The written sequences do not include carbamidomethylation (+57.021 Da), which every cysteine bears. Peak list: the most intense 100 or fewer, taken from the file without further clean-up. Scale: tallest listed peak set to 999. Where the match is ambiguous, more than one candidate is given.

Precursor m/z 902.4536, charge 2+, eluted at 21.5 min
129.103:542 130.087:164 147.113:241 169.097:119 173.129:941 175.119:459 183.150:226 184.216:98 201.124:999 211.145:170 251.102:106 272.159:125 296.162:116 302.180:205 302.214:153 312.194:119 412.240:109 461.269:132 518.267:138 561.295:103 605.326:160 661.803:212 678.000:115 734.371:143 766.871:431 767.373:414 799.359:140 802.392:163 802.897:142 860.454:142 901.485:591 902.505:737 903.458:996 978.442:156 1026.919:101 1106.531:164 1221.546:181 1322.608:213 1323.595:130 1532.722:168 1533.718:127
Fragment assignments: 147.113 y1 | 461.269 y4 | 605.326 y6 | 734.371 y7 | 978.442 y9 | 1106.531 y10 | 1221.546 y11 | 1322.608 y12 | 661.803 y12++ | 1532.722 y14 | 766.871 y14++ | 802.392 y15++ | 201.124 b2 | 272.159 b3 | 129.103 y1-H2O | 130.087 y1-NH3 | 173.129 a2 | 169.097 internal AP | 183.150 internal PL-CO | 211.145 internal PL | 312.194 internal PLT | 767.373 y14++ isotope | 802.897 y15++ isotope | 1533.718 y14 isotope
Likeliest peptide: TVAPLTDKEDEGSNSLK
Confidence in the match: high, 99%
Modified residues: none; Formula: C75H126N20O31; Precursor mass error: +1.6 ppm; Intensity explained: 59%; Source protein: Uncharacterized protein (PHATRDRAFT_46323, B7G0U2); Organism: Phaeodactylum tricornutum; Stretches of unproven order: T1-V2, P4-L5, E9-D10, G12-S13, N14-L16

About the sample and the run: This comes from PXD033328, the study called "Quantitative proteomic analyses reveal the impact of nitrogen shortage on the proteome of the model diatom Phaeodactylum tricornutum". Species sampled: Phaeodactylum tricornutum. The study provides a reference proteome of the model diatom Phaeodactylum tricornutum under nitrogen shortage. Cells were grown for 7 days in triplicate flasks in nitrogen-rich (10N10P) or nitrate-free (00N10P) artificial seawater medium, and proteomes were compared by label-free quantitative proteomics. Conditions of this sample: strain: Pt1 CCMP2561; material: cells; time: 7 days. Protease used: trypsin. Spectra from Q Exactive HF, fragmentation method HCD.